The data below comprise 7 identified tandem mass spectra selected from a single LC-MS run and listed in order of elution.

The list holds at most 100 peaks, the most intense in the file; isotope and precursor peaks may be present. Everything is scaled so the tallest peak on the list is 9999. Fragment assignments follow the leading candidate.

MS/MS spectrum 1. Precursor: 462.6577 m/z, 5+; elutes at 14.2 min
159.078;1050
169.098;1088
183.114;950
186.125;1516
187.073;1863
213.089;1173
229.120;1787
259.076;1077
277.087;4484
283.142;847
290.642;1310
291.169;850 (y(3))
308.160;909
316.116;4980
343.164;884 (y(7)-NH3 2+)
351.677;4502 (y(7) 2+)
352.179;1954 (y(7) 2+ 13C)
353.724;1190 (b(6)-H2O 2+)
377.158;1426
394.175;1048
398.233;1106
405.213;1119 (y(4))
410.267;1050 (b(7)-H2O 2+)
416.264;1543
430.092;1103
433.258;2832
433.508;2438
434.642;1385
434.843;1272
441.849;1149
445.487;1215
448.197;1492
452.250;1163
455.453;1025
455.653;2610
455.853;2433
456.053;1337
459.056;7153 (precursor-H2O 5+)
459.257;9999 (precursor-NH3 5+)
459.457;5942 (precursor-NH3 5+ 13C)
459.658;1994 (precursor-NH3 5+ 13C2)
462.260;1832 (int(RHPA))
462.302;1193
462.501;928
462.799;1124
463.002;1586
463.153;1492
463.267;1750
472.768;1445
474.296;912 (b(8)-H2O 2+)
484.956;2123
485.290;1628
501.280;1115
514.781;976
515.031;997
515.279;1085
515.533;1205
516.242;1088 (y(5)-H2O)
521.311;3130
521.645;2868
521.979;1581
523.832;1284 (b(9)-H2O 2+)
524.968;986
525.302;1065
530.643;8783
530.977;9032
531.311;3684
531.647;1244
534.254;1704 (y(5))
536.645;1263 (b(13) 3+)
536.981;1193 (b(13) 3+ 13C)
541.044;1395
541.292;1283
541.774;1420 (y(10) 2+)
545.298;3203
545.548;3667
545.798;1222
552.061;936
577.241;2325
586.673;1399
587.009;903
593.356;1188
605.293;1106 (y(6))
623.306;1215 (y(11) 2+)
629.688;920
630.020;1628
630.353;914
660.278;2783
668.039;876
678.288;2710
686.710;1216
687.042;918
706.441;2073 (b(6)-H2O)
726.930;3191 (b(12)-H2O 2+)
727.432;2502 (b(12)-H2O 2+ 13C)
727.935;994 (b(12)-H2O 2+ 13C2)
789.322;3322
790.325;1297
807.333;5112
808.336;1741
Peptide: IQRTPKIQVYSRHPAENGKS [very strong]
Monoisotopic mass: 2308.2400 Da; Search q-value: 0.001; Protein: Beta-2-microglobulin (B2M, P61769); Protein positions: 21-40; Neutral mass: 2308.252 Da

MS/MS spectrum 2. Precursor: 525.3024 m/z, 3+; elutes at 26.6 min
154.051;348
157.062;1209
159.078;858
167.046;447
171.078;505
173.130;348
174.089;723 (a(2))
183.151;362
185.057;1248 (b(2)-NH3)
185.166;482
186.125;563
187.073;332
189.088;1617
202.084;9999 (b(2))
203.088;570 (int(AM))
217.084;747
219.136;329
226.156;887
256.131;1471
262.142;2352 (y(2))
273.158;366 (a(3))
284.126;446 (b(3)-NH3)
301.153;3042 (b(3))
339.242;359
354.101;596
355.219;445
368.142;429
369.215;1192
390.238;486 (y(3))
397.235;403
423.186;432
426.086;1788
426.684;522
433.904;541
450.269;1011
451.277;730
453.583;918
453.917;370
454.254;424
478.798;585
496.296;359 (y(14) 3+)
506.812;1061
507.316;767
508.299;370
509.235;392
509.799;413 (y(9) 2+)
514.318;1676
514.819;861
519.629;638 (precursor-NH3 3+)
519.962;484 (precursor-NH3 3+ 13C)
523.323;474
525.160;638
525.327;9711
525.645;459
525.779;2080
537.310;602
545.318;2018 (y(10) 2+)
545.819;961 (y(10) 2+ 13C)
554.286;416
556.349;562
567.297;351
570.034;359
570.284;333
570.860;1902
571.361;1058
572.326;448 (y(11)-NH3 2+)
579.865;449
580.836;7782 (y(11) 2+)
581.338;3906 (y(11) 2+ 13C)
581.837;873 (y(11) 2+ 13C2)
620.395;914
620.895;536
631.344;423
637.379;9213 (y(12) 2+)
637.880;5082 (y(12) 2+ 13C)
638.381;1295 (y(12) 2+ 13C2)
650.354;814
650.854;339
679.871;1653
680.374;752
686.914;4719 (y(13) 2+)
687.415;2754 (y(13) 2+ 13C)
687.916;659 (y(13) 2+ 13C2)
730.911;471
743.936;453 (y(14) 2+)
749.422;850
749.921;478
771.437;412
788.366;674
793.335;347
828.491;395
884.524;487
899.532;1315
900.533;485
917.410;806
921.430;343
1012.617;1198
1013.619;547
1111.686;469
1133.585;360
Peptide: SNVLAAMRKAAAKKD [very strong]
Monoisotopic mass: 1572.8770 Da; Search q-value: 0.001; Protein: Large ribosomal subunit protein eL36 (RPL36, Q9Y3U8); Protein positions: 91-105; Neutral mass: 1572.885 Da

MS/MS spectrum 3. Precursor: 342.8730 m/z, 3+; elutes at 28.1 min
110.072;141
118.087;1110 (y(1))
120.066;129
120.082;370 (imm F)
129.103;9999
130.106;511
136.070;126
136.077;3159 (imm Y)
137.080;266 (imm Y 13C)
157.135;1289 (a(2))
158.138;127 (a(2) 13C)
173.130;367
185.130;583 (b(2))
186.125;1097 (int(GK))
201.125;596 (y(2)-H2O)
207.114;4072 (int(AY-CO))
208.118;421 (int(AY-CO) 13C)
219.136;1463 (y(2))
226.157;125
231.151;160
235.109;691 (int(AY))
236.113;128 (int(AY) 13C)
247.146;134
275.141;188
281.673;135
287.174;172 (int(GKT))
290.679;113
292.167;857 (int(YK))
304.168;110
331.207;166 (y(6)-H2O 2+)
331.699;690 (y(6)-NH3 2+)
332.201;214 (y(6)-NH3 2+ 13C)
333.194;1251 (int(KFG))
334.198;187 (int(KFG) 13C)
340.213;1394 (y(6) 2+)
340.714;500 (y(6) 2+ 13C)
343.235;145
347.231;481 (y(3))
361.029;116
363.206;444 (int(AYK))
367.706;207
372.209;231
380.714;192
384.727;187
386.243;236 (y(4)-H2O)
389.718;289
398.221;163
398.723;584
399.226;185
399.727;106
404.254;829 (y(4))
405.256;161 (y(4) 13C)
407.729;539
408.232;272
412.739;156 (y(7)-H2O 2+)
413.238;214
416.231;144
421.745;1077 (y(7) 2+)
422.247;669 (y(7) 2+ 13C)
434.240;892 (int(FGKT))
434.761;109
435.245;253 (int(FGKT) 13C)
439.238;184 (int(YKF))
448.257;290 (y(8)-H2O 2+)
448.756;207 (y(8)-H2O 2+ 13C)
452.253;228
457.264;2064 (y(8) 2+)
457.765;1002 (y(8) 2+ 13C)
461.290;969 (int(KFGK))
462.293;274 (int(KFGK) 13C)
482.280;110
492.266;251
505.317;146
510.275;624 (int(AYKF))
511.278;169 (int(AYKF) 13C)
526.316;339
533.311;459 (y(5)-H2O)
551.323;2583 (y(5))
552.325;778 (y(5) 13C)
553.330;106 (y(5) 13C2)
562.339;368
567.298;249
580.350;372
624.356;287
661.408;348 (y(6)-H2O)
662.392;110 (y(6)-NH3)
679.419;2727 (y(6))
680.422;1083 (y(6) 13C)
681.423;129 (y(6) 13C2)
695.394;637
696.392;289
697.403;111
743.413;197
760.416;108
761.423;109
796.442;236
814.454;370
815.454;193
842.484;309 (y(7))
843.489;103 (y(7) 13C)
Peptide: IAYKFGKTV [very strong]
Monoisotopic mass: 1025.5910 Da; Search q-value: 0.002; Protein: Store-operated calcium entry-associated regulatory factor (SARAF, Q96BY9); Protein positions: 103-111; Neutral mass: 1025.597 Da

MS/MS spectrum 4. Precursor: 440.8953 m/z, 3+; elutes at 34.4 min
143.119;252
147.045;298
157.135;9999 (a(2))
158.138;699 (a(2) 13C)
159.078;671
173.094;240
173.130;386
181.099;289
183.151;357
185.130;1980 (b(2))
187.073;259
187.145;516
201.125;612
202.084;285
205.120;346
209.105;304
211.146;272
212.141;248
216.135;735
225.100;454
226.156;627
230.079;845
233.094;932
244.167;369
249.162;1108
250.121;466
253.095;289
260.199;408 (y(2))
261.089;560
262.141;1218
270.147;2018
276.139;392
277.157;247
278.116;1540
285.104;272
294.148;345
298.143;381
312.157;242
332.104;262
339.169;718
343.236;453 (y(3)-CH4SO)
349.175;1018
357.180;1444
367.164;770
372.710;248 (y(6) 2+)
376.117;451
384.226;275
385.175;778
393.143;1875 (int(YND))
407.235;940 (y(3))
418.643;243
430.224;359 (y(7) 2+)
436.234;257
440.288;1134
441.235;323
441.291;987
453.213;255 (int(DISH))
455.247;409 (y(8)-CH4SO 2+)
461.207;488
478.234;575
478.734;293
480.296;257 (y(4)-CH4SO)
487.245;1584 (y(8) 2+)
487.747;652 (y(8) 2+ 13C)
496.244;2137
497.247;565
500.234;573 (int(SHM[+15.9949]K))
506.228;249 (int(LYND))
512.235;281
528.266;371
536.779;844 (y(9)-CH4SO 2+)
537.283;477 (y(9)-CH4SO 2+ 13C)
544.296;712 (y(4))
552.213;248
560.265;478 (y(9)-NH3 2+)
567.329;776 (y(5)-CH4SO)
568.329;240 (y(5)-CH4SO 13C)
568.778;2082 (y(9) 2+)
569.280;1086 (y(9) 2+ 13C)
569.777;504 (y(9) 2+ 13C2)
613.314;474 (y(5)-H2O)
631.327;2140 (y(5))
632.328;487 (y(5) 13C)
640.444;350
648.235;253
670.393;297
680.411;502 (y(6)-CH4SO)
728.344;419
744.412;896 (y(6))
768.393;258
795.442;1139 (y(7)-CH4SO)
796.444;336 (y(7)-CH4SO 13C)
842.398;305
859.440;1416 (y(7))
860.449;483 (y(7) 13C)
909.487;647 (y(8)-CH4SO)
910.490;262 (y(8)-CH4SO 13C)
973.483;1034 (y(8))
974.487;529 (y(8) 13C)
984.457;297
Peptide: ALYNDISHM[+15.9949]KI [very strong]
Monoisotopic mass: 1319.6544 Da; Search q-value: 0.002; Protein: Nuclear receptor coactivator 7 (NCOA7, Q8NI08); Protein positions: 279-289; Neutral mass: 1319.664 Da

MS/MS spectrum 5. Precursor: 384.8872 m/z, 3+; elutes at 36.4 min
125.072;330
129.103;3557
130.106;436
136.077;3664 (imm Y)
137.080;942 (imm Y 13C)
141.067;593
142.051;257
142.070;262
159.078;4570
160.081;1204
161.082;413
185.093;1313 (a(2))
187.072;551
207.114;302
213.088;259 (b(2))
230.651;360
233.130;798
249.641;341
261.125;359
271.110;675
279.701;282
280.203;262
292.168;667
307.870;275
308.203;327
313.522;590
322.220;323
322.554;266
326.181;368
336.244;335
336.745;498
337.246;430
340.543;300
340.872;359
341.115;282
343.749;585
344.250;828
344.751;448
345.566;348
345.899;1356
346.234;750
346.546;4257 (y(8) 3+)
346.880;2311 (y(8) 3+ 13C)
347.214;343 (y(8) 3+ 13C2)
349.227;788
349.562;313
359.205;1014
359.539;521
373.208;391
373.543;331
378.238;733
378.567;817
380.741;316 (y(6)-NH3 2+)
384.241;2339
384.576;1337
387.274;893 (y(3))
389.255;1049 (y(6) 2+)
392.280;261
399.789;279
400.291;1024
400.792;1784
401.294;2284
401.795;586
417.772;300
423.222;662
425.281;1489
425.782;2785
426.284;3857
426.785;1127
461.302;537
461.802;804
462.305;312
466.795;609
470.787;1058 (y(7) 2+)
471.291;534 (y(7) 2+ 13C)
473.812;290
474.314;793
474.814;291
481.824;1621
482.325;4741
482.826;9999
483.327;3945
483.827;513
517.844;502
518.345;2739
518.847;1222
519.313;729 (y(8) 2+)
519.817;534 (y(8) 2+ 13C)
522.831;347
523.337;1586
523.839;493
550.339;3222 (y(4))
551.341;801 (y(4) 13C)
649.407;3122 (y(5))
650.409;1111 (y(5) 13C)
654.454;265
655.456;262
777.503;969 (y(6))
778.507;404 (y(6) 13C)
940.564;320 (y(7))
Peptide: DPYKVYRIV [very strong]
Monoisotopic mass: 1151.6339 Da; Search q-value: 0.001; Protein: Interferon regulatory factor 4 (IRF4, Q15306); Protein positions: 120-128; Neutral mass: 1151.640 Da

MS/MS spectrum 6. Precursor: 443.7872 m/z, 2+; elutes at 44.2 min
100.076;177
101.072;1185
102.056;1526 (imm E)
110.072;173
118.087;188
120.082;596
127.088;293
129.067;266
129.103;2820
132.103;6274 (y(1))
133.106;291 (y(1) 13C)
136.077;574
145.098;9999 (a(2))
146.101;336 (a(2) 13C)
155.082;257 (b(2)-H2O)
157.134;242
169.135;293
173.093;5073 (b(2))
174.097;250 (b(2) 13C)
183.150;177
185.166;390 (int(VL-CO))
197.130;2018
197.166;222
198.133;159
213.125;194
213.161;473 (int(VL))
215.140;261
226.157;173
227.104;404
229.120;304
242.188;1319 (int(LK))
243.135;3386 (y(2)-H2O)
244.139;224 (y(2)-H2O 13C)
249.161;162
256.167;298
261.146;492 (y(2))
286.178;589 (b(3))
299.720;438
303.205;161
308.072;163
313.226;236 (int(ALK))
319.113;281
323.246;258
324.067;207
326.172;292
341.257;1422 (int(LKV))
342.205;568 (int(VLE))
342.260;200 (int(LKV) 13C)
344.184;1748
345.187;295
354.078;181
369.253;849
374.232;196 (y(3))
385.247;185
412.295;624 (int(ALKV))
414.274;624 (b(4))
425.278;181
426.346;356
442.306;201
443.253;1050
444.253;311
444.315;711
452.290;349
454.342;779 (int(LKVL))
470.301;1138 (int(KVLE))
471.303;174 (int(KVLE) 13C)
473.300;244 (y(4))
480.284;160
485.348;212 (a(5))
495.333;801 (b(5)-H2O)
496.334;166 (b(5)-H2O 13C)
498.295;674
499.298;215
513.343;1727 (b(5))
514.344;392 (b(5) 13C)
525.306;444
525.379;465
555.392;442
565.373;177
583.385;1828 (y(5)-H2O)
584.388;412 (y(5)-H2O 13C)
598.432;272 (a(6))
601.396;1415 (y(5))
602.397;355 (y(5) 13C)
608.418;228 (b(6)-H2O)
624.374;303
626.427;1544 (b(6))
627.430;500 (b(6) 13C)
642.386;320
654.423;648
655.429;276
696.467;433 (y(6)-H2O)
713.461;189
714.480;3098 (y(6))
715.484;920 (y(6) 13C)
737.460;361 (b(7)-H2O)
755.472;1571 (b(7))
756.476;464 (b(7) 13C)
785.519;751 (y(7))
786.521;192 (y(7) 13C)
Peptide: TALKVLEI [very strong]
Monoisotopic mass: 885.5535 Da; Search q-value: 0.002; Protein: Probable E3 ubiquitin-protein ligase HERC4 (HERC4, Q5GLZ8); Protein positions: 592-599; Neutral mass: 885.560 Da

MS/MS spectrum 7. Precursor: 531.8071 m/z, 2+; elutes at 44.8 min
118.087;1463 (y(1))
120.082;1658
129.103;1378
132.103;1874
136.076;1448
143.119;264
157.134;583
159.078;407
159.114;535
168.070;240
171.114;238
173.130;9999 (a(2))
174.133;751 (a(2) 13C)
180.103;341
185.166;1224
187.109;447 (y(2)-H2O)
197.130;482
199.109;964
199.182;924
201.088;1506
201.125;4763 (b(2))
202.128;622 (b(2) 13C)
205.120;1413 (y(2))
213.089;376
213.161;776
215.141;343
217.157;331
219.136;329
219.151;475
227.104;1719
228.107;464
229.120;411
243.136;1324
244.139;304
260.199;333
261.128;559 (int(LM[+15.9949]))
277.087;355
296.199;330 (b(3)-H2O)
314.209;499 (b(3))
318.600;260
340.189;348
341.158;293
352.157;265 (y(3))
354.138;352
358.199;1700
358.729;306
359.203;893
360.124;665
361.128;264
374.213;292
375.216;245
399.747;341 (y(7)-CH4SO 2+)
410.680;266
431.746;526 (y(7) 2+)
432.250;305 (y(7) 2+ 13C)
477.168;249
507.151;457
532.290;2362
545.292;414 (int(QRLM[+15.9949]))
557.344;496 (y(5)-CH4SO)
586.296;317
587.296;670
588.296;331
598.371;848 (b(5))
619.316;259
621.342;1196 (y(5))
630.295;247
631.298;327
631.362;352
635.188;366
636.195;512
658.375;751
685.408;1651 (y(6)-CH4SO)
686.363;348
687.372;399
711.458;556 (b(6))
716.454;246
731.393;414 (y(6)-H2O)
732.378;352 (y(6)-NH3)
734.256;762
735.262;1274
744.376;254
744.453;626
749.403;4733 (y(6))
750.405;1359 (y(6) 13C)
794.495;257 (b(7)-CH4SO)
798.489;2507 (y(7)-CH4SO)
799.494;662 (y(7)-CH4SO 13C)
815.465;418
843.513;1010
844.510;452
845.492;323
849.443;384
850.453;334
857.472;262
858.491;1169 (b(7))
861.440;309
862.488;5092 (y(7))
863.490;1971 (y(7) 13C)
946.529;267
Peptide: SLIQRLM[+15.9949]SV [very strong]
Monoisotopic mass: 1061.5903 Da; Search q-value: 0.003; Protein: Ubiquitin carboxyl-terminal hydrolase 34 (USP34, Q70CQ2); Protein positions: 1593-1601; Neutral mass: 1061.600 Da

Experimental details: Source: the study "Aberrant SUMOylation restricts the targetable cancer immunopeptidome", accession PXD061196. The material is from Homo sapiens. Sample conditions: strain: Karpas-1106P; material: cells (cell line); health: primary mediastinal large B-cell lymphoma; extract: HLA class-I bound peptides (W6/32 immunopurification). Protease digestion: not performed. Spectra were recorded on Q Exactive using HCD fragmentation.